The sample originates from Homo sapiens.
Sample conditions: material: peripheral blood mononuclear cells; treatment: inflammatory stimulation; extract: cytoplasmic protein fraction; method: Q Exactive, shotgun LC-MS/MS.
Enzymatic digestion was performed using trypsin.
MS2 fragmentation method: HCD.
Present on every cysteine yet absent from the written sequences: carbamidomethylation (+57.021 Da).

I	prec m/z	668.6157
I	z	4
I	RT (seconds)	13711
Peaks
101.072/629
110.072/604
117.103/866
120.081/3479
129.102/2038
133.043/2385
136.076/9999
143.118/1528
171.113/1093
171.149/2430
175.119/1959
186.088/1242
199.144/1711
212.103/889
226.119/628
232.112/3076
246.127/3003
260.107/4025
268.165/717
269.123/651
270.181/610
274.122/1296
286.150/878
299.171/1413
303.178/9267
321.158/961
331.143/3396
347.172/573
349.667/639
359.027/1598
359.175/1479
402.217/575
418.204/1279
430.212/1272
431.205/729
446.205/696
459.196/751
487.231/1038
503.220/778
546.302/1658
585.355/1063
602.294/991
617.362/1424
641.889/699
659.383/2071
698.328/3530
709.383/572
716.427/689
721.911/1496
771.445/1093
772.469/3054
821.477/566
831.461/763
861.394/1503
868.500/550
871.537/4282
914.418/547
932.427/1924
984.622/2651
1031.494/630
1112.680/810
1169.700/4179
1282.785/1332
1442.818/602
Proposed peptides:
  CVAVGPGGYAVVVCIGQIVLLKDQR (confident)
Precursor error: -0.5 ppm | Protein: WD repeat-containing protein 1 (WDR1, O75083) | Species: Homo sapiens | Neutral mass: 2670.434 Da
Peak labels:
ion	m/z
y1+	175.119
y2+	303.178
y3+	418.204
y4+	546.302
y5+	659.383
y6+	772.469
y7+	871.537
y8+	984.622
y9+	1112.680
y10+	1169.700
y10++	585.355
y11+	1282.785
y12+	1442.818
y12++	721.911
y13++	771.445
b2+	260.107
b3+	331.143
b4+	430.212
b5+	487.231
b8+	698.328
b9+	861.394
b10+	932.427
b11+	1031.494
y2-NH3+	286.150
b10-H2O+	914.418
a1+	133.043
a2+	232.112
a4+	402.217
int VA-CO	143.118
int VA	171.113
int VV-CO	171.149
int GQ	186.088
int VV	199.144
int GPG	212.103
int CI-CO	246.127
int GPGG	269.123
int VAV	270.181
int CI	274.122
int IGQ	299.171
int VVC	359.175
int PGGYA	446.205
imm(Q)	101.072
imm(Y)	136.076